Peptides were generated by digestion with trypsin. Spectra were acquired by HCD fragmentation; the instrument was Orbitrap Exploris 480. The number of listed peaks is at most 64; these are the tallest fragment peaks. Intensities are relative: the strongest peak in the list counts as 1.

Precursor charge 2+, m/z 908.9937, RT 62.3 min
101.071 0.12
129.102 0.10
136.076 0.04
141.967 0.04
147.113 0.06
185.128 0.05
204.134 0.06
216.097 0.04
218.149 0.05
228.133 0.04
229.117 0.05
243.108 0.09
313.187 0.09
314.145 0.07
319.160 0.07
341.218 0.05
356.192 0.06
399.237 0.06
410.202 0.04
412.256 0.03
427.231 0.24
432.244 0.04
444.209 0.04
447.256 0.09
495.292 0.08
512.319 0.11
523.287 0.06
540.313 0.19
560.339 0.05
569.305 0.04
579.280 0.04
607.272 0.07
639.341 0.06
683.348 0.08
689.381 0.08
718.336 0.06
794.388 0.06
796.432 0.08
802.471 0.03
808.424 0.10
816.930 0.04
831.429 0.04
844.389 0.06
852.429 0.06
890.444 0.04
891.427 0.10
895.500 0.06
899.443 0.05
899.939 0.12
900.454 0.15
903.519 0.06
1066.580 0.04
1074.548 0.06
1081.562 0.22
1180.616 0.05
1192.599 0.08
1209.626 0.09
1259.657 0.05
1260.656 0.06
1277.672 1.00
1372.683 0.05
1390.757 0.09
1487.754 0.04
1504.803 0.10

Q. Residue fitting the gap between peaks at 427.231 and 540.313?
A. The observed gap, 113.082, agrees with the residue mass of leucine or isoleucine (L/I), 113.084.

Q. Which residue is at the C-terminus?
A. K (lysine).

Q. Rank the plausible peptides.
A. IAQNLPNYTIEIKDGK (very strong)

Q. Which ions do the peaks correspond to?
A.
- 101.071: imm Q
- 129.102: y(1)-18
- 136.076: imm Y
- 147.113: y(1)
- 185.128: b(2)
- 204.134: y(2)
- 228.133: int(NL)
- 243.108: int(QN)
- 313.187: b(3)
- 314.145: int(AQN)
- 319.160: y(3)
- 356.192: int(QNL)
- 399.237: a(4)
- 410.202: b(4)-17
- 427.231: b(4)
- 447.256: y(4)
- 512.319: a(5)
- 523.287: b(5)-17
- 540.313: b(5)
- 560.339: y(5)
- 639.341: y(11)^2
- 689.381: y(6)
- 718.336: int(PNYTIE)
- 802.471: y(7)
- 808.424: y(14)-17^2
- 816.930: y(14)^2
- 903.519: y(8)
- 1066.580: y(9)
- 1180.616: y(10)
- 1259.657: y(11)-18
- 1260.656: y(11)-17
- 1277.672: y(11)
- 1390.757: y(12)
- 1504.803: y(13)

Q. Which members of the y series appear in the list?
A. y1, y2, y3, y4, y5, y6, y7, y8, y9, y10, y11, y12, y13 and y14.

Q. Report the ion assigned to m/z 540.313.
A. That peak, m/z 540.313, is b(5): the first 5 residues (IAQNL), charge 1+.

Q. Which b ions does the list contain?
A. b2, b3, b4 and b5.

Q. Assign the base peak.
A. Assignment for m/z 1277.672: y(11), i.e. the last 11 residues (PNYTIEIKDGK), charge 1+.